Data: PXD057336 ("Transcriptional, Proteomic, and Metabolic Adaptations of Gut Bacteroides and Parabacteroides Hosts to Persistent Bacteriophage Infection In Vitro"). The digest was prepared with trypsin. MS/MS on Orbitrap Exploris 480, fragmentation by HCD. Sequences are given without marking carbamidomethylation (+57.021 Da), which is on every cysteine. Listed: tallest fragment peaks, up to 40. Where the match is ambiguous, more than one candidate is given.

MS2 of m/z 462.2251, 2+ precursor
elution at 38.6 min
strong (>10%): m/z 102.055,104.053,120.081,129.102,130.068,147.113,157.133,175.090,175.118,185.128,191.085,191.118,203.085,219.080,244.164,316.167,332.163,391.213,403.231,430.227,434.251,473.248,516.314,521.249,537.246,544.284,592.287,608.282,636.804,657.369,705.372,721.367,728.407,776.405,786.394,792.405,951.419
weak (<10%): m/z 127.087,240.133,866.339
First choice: MAIANTM(+15.99)R
Assignment confidence: low
Other candidates: M(+15.99)AIANTMR (low)
What each peak is, assuming the first: {"y1": 175.12, "y4": 537.25, "y5": 608.28, "y6": 721.37, "y7": 792.41, "b2": 203.09, "b3": 316.17, "y4-64": 473.25, "y5-64": 544.28, "y6-64": 657.37, "y7-64": 728.41, "a2": 175.09, "prec-64(2+)": 430.23, "M immonium": 104.05}